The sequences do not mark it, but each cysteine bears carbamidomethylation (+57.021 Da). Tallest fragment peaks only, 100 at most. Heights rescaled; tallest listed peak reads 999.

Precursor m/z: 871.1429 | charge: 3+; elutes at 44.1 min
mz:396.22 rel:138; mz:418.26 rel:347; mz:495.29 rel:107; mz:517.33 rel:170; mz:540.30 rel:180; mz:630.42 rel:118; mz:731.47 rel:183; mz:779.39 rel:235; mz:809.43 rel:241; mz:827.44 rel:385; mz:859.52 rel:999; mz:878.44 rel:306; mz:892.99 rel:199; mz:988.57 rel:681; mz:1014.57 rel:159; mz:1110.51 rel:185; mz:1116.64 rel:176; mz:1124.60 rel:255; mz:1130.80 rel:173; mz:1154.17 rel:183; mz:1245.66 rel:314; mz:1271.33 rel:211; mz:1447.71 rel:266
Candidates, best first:
#1 NVVQWSLPSLLEEQEGATLVVTAK: good, 90%
PTMs: none | Molecular formula: C117H191N29O38 | Calculated mass: 2610.3905 Da | Matched intensity: 68% | Bond coverage: 10 of 23 | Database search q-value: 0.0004 | Stretches of unproven order: N1-L7, P8-L10, L11-E12, G16-A17, V21-K24
Explained peaks: 418.26 y4, 517.33 y5, 540.30 internal-PSLLE, 630.42 y6, 731.47 y7, 809.43 b7-H2O, 827.44 b7, 859.52 y9, 892.99 y17²⁺, 988.57 y10, 1116.64 y11, 1124.60 b10, 1245.66 y12

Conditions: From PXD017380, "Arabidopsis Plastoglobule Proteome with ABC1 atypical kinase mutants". Taxon: Arabidopsis thaliana. Experimental condition: strain: Col-0; time: 2.5 weeks growth; medium: soil, 16 hour photoperiod. Digest: trypsin. The data come from Q Exactive.